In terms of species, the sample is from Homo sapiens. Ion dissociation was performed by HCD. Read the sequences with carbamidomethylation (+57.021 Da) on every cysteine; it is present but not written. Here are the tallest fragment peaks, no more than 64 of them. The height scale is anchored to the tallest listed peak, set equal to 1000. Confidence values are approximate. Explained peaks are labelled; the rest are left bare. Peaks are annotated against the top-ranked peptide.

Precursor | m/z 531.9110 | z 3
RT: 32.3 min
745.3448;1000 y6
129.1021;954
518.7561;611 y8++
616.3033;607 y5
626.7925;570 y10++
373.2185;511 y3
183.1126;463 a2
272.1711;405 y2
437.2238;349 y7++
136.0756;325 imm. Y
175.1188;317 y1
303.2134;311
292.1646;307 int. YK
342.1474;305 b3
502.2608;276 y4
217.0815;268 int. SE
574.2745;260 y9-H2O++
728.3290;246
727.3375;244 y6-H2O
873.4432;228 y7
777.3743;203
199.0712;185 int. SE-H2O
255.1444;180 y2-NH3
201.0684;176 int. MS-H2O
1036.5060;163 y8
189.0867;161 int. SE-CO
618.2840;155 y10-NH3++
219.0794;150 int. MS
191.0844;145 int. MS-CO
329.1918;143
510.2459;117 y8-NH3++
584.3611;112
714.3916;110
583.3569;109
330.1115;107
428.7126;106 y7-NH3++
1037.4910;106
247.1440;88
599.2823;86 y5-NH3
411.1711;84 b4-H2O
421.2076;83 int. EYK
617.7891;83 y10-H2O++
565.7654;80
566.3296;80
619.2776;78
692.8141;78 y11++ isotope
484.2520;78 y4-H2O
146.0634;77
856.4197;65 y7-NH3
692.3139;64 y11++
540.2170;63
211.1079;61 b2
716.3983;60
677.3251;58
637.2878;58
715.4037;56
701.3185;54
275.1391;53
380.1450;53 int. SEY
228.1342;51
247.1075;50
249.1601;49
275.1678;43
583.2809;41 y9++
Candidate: [Gln->pyro-Glu]-QVMSEYKENETPR
Match probability: 0.99
Runners-up: none in contention
Mass error: -1.8 ppm
Share of listed intensity explained: 73%
Bonds covered: 11 of 12
Protein match: Putative ankyrin repeat domain-containing protein 26-like protein (ANKRD26P1, Q6NSI1)
Taxon: Homo sapiens
Measured neutral mass: 1592.711 Da
Order not shown by the fragments: Q1-V2